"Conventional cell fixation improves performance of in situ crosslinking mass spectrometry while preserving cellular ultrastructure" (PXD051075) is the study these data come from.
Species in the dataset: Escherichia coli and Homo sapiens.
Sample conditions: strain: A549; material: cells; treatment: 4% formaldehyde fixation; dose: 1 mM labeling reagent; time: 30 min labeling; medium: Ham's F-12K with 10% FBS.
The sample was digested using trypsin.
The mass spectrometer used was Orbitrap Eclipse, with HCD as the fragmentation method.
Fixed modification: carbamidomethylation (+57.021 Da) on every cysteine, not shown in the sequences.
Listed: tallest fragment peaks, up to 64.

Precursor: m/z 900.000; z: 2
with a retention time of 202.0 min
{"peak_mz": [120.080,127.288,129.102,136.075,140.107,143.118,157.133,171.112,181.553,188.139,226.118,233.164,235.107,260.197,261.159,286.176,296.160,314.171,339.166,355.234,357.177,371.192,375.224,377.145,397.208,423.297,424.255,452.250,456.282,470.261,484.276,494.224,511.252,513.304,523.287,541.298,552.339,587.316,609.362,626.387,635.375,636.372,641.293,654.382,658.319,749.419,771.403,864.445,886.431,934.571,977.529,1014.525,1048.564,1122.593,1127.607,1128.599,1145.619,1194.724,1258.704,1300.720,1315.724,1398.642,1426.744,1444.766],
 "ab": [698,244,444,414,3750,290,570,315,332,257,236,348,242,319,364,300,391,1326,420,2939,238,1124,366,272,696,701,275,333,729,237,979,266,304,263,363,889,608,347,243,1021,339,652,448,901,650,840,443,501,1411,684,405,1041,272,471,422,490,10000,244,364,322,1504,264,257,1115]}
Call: GLK(prop)EGIPALDNFLDKL
Confidence: 0.90
Modified residues: propionylation on K3
Molecular formula: C83H135N19O25
Share of listed intensity explained: 68%
Bonds covered: 12 of 15
From protein: Elongation factor 2 (EEF2, P13639)
Position in protein: 843-858
Observed mass: 1797.985 Da
Order taken from the database: G1-L2, F12-L13, K15-L16
Fragment assignments: [(120.080, "imm(F)"), (143.118, "a2"), (171.112, "b2"), (233.164, "int FL-CO"), (260.197, "y2"), (261.159, "int FL"), (286.176, "int K(prop)E-CO"), (296.160, "int K(prop)E-H2O"), (314.171, "int K(prop)E"), (355.234, "b3"), (371.192, "int K(prop)EG"), (375.224, "y3"), (377.145, "int DNF"), (397.208, "int EGIP"), (456.282, "a4"), (484.276, "b4"), (511.252, "int PALDN"), (513.304, "a5"), (523.287, "b5-H2O"), (541.298, "b5"), (626.387, "a6"), (635.375, "y5"), (636.372, "b6-H2O"), (654.382, "b6"), (658.319, "int PALDNF"), (749.419, "y6"), (864.445, "y7"), (977.529, "y8"), (1048.564, "y9"), (1127.607, "y10-H2O"), (1128.599, "y10-NH3"), (1145.619, "y10"), (1258.704, "y11"), (1315.724, "y12"), (1426.744, "y13-H2O"), (1444.766, "y13")]